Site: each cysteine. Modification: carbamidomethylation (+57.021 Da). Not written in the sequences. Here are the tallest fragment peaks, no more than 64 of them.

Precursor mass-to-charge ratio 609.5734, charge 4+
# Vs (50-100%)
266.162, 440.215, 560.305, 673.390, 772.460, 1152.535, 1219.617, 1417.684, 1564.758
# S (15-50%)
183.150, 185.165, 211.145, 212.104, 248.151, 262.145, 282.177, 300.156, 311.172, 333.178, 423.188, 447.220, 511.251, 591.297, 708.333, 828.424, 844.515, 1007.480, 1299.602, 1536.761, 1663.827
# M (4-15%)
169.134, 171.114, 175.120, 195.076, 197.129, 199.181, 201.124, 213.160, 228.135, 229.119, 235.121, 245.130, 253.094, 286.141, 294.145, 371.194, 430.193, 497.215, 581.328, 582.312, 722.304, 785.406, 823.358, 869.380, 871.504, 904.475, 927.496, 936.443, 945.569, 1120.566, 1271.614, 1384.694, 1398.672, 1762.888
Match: HKPVYAPHVDTGDFVVIINADK 0.90
Mods: none | Elemental formula: C112H171N29O32 | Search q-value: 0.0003 | Protein match: Large ribosomal subunit protein uL13 (rplM, A0ABY3Z3T1) | Taxon: Streptomyces rimosus | Residues the ladder does not order: H1-K2, P3-D13, A20-K22
Interpreted peaks: 333.18: y3, 447.22: y4, 560.31: y5, 673.39: y6, 772.46: y7, 266.16: b2, 1417.68: b13, 1564.76: b14, 1663.83: b15, 1762.89: b16, 430.19: y4-NH3, 248.15: b2-H2O, 1536.76: a14

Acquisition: The material is from Streptomyces rimosus subsp. rimosus. The sample: material: cells. Protease used: trypsin. Instrument: Q Exactive HF. Processing: isotope clusters collapsed and converted to charge 1; other peaks left as measured.